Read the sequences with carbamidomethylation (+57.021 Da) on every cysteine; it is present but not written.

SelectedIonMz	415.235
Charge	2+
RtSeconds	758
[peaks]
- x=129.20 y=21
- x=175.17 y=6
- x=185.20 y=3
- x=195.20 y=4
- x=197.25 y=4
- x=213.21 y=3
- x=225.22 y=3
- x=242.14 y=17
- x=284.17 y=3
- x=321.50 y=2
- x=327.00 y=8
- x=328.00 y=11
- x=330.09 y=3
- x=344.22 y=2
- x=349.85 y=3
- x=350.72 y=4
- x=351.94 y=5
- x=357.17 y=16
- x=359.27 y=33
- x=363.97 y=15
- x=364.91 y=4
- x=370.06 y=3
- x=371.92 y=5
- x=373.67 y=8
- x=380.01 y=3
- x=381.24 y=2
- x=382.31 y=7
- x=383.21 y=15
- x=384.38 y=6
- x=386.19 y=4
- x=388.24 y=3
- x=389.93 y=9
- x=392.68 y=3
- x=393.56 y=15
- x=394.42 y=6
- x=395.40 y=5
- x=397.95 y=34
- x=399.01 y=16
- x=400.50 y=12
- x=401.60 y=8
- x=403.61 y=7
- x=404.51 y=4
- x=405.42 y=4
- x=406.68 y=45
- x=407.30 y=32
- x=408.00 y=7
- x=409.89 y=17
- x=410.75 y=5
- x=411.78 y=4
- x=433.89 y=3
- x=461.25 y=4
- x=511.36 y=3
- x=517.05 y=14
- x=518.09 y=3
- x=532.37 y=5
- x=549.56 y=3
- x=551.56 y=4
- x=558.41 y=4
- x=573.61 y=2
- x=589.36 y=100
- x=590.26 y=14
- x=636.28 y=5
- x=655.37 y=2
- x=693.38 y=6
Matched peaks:
m/z 175.17: y1 +R
m/z 359.27: y3 +SP
m/z 400.50: b3 +RDK
m/z 382.31: b3-H2O
m/z 383.21: b3-NH3
m/z 129.20: a1
First choice: RDKASPR
Est. probability: 0.25
Other possibilities: AARATSPR (0.20); RLNSSPR (0.10); other (0.45)
Neutral mass: 828.455 Da

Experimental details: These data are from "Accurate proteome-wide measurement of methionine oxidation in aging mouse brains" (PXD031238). Species sampled: Mus musculus. Digestion protease: trypsin. Instrument: Orbitrap Fusion Lumos, CID. Low-resolution MS/MS; allow 0.5 m/z on fragment masses.